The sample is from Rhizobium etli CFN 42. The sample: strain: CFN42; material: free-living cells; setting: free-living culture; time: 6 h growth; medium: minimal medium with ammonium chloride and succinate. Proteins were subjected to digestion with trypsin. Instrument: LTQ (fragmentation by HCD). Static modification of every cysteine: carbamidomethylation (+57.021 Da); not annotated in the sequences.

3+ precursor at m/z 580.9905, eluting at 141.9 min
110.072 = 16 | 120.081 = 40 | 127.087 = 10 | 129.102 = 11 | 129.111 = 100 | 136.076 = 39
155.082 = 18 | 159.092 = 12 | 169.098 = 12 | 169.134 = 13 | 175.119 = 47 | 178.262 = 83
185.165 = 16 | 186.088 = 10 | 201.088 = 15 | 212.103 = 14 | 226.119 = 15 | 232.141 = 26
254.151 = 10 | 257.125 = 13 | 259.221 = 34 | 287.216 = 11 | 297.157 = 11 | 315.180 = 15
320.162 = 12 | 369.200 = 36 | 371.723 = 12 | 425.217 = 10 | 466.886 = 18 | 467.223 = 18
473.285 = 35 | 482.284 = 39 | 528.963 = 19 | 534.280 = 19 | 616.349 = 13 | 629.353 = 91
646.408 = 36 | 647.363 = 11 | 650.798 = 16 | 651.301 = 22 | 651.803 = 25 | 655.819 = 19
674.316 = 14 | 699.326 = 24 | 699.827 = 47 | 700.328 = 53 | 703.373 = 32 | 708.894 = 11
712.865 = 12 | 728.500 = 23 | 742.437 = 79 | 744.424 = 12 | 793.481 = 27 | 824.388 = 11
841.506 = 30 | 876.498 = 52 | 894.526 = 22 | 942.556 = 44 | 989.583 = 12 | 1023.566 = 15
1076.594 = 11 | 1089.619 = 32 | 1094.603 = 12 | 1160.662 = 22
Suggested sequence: VGPAANAAFTVIFIHGR
Match confidence: 0.99
Modifications: none | Elemental formula: C81H125N23O20 | Precursor error: +1.5 ppm | Intensity explained: 41% | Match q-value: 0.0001 | Taxon: Rhizobium etli | Measured neutral mass: 1739.950 Da | Order not shown by the fragments: V1-G2, A5-N6
Ions assigned: [(175.119, "y1"), (232.141, "y2"), (369.200, "y3"), (482.284, "y4"), (629.353, "y5"), (315.180, "y5++"), (742.437, "y6"), (371.723, "y6++"), (841.506, "y7"), (942.556, "y8"), (1089.619, "y9"), (1160.662, "y10"), (616.349, "y11++"), (708.894, "y13++"), (528.963, "y15+++"), (254.151, "b3"), (1094.603, "b12-H2O"), (129.102, "a2"), (226.119, "int GPA"), (257.125, "int AAN"), (297.157, "int GPAA"), (320.162, "int AFT"), (425.217, "int PAANA"), (110.072, "H immonium"), (120.081, "F immonium")]